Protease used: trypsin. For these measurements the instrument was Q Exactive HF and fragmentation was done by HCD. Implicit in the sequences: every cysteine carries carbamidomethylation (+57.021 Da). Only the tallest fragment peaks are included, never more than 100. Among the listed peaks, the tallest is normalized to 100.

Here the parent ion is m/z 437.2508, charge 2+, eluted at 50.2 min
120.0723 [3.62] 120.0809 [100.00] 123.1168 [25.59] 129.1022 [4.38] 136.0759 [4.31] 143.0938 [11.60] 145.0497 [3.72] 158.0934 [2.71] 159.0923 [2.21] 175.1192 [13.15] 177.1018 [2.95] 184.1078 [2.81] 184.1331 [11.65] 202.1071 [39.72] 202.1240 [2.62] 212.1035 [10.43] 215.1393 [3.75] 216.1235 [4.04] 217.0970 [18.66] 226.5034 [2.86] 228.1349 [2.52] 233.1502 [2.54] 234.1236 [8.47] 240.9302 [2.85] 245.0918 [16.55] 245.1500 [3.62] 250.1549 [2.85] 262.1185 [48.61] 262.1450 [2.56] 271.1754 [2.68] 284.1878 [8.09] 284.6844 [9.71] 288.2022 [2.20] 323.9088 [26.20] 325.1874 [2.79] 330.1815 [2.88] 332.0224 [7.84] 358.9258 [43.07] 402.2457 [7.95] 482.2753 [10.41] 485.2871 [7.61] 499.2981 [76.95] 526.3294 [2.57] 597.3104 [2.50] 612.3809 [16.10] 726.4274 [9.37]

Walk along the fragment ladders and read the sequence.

A precursor at m/z 437.2508 with charge 2+ means a neutral mass of 872.487 Da.

y ions: C-terminus first, starting mass water plus a proton (19.018):
y1 175.1192: +156.1014 = R
y2 288.2022: +113.0830 = L/I
y3 402.2457: +114.0435 = N
y4 499.2981: +97.0524 = P
y5 612.3809: +113.0828 = L/I
y6 726.4274: +114.0465 = N
Gap between the last y ion and the whole peptide (MH+): 147.07 = F

The peptide FNIPNLR is the match, with a theoretical mass of 872.487 Da. The mass differences alone cannot distinguish L from I.

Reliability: 0.99
Ion assignments: 120.08 is immonium F, 499.30 is y4, 262.12 is b2, 245.09 is b2-NH3, 612.38 is y5, 175.12 is y1, 212.10 is int(PN), 482.28 is y4-NH3, 726.43 is y6, 234.12 is a2, 402.25 is y3, 250.15 is y4 2+, 184.11 is int(PN-CO), 325.19 is int(NIP), 158.09 is y1-NH3, 271.18 is y2-NH3, 228.13 is int(NI), 288.20 is y2